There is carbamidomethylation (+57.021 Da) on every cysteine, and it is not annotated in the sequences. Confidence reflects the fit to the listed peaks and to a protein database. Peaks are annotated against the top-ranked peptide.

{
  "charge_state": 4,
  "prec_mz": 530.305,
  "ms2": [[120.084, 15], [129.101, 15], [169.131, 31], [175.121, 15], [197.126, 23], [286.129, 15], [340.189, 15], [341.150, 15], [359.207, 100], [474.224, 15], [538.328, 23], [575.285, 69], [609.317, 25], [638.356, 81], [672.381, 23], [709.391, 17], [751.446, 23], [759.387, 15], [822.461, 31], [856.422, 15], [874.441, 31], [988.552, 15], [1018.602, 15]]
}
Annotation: {"175.12": "y1 +R", "359.21": "y3 +PS", "575.29": "y5 +TD", "874.44": "y8 +DAL", "341.15": "b3 +NPE", "638.36": "b6 +ILA", "751.45": "b7 +I", "1018.60": "b10 +APV", "856.42": "y8-H2O", "340.19": "int(PEI)", "538.33": "int(PVLLD)"}
Matches:
1) NPEILAIAPVLLDALTDPSR (prob. 99%)
Monoisotopic mass: 2117.1732 Da
Precursor neutral mass: 2117.191 Da
Stretches of unproven order: N1-E3, I4-A6, A8-V10, D13-L15, T16-D17, P18-S19

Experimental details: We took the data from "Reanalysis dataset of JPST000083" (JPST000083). Species of origin: Homo sapiens. The enzyme used for digestion was trypsin. Measured on TripleTOF 5600.